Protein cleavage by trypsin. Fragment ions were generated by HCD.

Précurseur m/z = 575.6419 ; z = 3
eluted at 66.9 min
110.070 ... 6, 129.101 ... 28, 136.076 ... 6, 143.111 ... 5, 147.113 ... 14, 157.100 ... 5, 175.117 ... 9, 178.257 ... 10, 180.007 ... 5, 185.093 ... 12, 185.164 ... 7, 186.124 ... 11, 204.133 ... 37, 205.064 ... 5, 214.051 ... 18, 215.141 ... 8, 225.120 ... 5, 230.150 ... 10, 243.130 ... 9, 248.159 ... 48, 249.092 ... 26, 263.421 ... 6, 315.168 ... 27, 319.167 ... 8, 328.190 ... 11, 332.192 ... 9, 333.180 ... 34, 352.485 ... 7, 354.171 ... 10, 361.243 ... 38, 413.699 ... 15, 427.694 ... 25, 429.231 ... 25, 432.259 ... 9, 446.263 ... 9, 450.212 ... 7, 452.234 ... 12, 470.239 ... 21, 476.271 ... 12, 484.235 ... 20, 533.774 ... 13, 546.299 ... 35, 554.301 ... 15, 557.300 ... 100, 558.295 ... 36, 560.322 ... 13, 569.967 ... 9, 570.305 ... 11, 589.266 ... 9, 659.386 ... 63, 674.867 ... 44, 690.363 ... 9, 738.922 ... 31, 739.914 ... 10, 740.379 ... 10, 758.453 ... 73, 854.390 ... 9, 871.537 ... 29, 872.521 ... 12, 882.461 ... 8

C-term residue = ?
Arginine (R)

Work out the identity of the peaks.
175.117: y1, 319.167: y3, 432.259: y4, 546.299: y5, 659.386: y6, 758.453: y7, 871.537: y8, 674.867: y12++, 738.922: y13++, 249.092: b2, 589.266: b5, 854.390: b7, 427.694: b7++, 484.235: b8++, 533.774: b9++, 560.322: y10-NH3++, 185.093: b2-CH4SO, 569.967: p-NH3+++, 315.168: int NIS, 690.363: int PDQHLV, 110.070: H immonium, 570.305: p-NH3+++ M+1

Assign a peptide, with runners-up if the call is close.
{"TM(ox)KPDQHLVINISGR": "confident, 99%"}

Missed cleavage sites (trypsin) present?
No site was missed.

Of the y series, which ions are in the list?
y1, y3, y4, y5, y6, y7, y8, y12 and y13.

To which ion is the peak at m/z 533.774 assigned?
m/z 533.774 is labelled b9++, which refers to the first 9 residues (TMKPDQHLV), charge 2+.